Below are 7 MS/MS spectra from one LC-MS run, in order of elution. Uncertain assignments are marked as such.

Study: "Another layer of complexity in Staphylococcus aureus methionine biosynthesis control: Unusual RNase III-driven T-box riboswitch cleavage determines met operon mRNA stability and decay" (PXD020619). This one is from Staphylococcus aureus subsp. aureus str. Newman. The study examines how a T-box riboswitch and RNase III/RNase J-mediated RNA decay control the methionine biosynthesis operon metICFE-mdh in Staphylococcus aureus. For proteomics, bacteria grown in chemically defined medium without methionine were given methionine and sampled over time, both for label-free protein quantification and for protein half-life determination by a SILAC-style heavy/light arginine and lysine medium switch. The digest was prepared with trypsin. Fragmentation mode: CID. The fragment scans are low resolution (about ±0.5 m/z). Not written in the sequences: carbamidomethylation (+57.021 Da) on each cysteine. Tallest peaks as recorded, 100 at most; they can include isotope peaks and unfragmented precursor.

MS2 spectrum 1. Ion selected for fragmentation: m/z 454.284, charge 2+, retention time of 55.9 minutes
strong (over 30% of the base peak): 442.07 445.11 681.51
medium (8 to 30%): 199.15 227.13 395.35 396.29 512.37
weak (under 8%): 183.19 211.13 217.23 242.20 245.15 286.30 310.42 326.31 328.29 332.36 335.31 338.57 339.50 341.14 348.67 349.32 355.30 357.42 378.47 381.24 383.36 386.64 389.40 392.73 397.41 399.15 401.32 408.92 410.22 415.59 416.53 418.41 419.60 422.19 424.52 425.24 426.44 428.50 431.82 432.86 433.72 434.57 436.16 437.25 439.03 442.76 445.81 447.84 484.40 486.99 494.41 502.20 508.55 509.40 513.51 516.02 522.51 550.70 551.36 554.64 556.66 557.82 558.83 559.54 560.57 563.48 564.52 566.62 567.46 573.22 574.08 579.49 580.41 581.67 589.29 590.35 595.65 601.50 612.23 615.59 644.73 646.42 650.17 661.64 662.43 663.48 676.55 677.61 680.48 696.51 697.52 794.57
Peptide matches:
1) LITALPNR(+10) (0.99)
Modified residues: a heavy SILAC label on R8
Formula: C34[13C]6H72N8[15N]4O11
Source protein: Thiol-disulphide oxidoreductase, DCC family protein (NWMN_2044, A0A0H3K9P4)
Observed mass: 906.553 Da
Ions assigned: 199.15: a2, 227.13: b2, 328.29: b3, 381.24: b4-H2O, 396.29: y3, 397.41: y3 iso1, 445.11: parent-H2O++, 494.41: b5-H2O, 509.40: y4, 512.37: b5, 513.51: b5 iso1, 580.41: y5, 681.51: y6

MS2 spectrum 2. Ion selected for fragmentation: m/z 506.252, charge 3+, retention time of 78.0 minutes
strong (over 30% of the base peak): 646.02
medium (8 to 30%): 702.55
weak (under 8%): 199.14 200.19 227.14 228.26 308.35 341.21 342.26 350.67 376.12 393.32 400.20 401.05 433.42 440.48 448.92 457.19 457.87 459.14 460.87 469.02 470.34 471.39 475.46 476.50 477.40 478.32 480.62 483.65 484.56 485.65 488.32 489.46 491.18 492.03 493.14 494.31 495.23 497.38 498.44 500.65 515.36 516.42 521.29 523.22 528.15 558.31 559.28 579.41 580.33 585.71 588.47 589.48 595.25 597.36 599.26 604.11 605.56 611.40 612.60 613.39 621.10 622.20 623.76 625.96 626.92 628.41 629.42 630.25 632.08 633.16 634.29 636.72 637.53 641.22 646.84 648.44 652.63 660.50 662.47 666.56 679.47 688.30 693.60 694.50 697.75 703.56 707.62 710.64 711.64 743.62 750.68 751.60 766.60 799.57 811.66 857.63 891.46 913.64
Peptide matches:
1) ILDYVNHFDSQR(+10) (0.90)
Modified residues: a heavy SILAC label on R12
Formula: C61[13C]6H99N15[15N]4O21
Source protein: Glycosyl transferase, group 1 family protein (NWMN_0527, A0A0H3KB58)
Observed mass: 1515.734 Da
Ions assigned: 199.14: a2, 227.14: b2, 497.38: y4-H2O, 588.47: y9++, 646.02: y10++, 702.55: y11++

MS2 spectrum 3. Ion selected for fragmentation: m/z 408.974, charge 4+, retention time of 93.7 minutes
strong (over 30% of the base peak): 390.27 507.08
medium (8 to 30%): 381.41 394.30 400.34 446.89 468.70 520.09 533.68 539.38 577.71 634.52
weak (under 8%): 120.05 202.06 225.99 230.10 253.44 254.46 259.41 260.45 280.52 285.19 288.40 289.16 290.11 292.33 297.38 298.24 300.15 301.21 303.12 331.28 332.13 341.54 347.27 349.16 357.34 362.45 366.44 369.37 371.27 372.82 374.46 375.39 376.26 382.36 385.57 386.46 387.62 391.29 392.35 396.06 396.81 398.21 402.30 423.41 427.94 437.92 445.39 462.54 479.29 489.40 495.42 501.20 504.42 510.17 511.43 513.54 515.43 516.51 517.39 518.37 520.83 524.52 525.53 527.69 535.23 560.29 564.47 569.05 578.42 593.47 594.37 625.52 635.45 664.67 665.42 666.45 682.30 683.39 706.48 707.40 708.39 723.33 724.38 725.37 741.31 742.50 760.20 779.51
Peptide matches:
1) NDK(+8)IDFIWSHTLK(+8) (0.99)
Modified residues: a heavy SILAC label on K3 and a heavy SILAC label on K13
Formula: C63[13C]12H113N15[15N]4O21
Source protein: Thioredoxin reductase (trxB, P66010)
Observed mass: 1631.867 Da
Ions assigned: 371.27: b6++, 381.41: y6-H2O++, 390.27: y6++, 446.89: y7++, 468.70: y11+++, 507.08: y12+++, 577.71: y9++, 593.47: y5, 594.37: b5, 634.52: y10++, 741.31: b6, 742.50: b6 iso1

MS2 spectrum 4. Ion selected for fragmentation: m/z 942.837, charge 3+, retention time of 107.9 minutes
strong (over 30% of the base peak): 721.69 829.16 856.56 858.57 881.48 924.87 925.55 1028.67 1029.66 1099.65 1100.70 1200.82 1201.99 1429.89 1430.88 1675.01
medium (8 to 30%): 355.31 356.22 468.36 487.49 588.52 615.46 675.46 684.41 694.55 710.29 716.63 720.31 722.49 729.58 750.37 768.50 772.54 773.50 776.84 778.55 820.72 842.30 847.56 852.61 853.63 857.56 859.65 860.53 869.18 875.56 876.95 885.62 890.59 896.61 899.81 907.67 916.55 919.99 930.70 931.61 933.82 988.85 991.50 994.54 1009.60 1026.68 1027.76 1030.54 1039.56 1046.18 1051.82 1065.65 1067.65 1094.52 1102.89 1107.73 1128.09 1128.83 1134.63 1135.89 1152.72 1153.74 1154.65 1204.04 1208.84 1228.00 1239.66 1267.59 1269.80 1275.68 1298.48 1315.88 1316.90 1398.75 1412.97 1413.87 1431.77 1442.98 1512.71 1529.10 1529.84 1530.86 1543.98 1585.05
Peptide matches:
1) GQPQVIANVAEPAQIASSPNTDVLLQR(+10) (0.75)
Observed mass: 2825.489 Da
Ions assigned: 694.55: b7, 829.16: b17-H2O++, 881.48: b18++, 907.67: b9, 924.87: y17++, 1028.67: b21-H2O++, 1065.65: y9, 1102.89: y21++, 1107.73: b11, 1134.63: y10-H2O, 1152.72: y10, 1200.82: b24++, 1208.84: y23++, 1239.66: y11, 1275.68: b13, 1675.01: b17

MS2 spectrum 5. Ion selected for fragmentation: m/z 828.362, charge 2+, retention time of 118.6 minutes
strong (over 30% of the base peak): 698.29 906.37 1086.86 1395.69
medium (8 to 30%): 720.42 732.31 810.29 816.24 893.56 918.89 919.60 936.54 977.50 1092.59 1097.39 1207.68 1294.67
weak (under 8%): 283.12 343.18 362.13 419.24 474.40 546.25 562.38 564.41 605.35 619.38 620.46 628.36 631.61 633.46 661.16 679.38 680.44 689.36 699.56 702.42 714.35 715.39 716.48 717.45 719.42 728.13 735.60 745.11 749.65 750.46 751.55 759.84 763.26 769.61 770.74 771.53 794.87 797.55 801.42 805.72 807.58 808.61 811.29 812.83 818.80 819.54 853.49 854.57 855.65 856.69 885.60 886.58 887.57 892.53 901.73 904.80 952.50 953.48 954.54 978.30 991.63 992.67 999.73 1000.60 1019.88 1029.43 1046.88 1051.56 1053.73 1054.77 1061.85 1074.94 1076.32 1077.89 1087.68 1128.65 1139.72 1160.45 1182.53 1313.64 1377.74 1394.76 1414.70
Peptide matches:
1) FITSDDAWDMMTSK(+8) (0.99)
Modified residues: a heavy SILAC label on K14
Formula: C65[13C]6H106N14[15N]2O25S2
Source protein: Cyclic-di-AMP phosphodiesterase (NWMN_0013, A0A0H3K601)
Observed mass: 1654.709 Da
Ions assigned: 474.40: y4, 564.41: b5, 605.35: y5, 679.38: b6, 698.29: y12++, 702.42: y6-H2O, 720.42: y6, 732.31: b7-H2O, 750.46: b7, 751.55: b7 iso1, 906.37: y7, 936.54: b8, 977.50: y8, 978.30: y8 iso1, 1051.56: b9, 1092.59: y9, 1182.53: b10, 1207.68: y10, 1294.67: y11, 1313.64: b11, 1377.74: y12-H2O, 1395.69: y12, 1414.70: b12

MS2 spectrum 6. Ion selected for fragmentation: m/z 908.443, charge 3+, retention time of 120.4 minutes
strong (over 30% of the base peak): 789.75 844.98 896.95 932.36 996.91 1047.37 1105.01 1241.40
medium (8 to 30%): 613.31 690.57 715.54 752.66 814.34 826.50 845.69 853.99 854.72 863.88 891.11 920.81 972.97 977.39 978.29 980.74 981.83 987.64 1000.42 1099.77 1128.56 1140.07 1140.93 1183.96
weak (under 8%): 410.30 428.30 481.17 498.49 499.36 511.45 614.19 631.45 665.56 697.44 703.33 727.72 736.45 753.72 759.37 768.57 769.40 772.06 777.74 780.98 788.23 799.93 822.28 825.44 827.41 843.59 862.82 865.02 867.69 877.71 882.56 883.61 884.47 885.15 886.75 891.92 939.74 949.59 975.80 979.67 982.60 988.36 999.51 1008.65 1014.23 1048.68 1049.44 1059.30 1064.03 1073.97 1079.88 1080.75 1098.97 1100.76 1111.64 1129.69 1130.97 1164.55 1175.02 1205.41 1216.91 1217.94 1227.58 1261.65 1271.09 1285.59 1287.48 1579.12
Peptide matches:
1) QNDSADTEGVEPTYHVLDLQNVLR(+10) (0.99)
Modified residues: a heavy SILAC label on R24
Formula: C109[13C]6H181N29[15N]4O43
Source protein: Aspartyl/glutamyl-tRNA(Asn/Gln) amidotransferase subunit C (gatC, A6QIC9)
Observed mass: 2722.307 Da
Ions assigned: 511.45: y4, 613.31: b6-H2O or b12-H2O++, 690.57: y11++, 752.66: y6, 753.72: y6 iso1, 789.75: y13++ or y21+++, 844.98: y14-H2O++, 853.99: y14++, 932.36: y16++, 977.39: b18-H2O++, 980.74: y8, 981.83: y8 iso1, 987.64: y17-H2O++, 996.91: y17++, 1000.42: b10-NH3, 1047.37: y18++, 1105.01: y19++, 1128.56: b11-H2O, 1129.69: b11-H2O iso1, 1140.07: y20++, 1183.96: y21++, 1241.40: y22++

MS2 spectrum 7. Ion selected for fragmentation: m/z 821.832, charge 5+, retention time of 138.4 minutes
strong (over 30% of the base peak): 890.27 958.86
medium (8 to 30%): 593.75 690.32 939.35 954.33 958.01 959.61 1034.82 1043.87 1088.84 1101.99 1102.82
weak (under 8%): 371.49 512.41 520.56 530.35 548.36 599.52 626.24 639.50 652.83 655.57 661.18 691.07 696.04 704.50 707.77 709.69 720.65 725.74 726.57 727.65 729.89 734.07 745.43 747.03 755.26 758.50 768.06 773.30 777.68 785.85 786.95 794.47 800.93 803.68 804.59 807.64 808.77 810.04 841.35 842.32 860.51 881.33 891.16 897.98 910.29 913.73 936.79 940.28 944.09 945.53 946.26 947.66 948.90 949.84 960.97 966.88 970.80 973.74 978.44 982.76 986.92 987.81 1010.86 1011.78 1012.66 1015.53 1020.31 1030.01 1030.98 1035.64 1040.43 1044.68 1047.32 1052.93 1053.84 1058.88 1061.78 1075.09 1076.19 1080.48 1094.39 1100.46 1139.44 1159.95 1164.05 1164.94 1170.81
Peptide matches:
1) YGHILNEFFEQK(+8)VEETLIQPTFIYGHPTEISPLAK(+8) (0.60)
Observed mass: 4104.124 Da
Ions assigned: 690.32: b11++ or b17-H2O+++, 890.27: y16++, 954.33: y17++, 1043.87: b17++